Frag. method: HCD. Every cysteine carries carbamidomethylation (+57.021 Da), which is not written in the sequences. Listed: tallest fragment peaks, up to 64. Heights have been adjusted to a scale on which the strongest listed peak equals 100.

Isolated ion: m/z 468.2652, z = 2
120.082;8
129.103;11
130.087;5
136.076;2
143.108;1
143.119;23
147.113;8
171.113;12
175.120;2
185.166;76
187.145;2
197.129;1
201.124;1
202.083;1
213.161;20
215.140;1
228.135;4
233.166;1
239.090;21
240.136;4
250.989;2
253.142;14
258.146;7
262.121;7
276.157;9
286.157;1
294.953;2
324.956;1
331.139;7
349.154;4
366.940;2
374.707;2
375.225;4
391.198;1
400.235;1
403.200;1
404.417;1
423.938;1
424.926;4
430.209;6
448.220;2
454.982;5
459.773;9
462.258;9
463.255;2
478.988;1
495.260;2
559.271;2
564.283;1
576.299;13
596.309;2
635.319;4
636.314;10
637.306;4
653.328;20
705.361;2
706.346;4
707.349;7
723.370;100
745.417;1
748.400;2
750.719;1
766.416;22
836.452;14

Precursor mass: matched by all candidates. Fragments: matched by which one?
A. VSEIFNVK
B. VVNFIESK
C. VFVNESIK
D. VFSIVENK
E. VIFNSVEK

Choice E, VIFNSVEK.

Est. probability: 99%
Marked peaks:
ion	m/z
y1	147.11
y2	276.16
y3	375.23
y4	462.26
y5	576.30
y6	723.37
y7	836.45
b2	213.16
y1-H2O	129.10
y1-NH3	130.09
y2-H2O	258.15
y5-NH3	559.27
y6-H2O	705.36
y6-NH3	706.35
a2	185.17
int(NS)	202.08
int(FN)	262.12
int(FNS-H2O)	331.14
int(FNS)	349.15
int(FNSV)	448.22
immonium F	120.08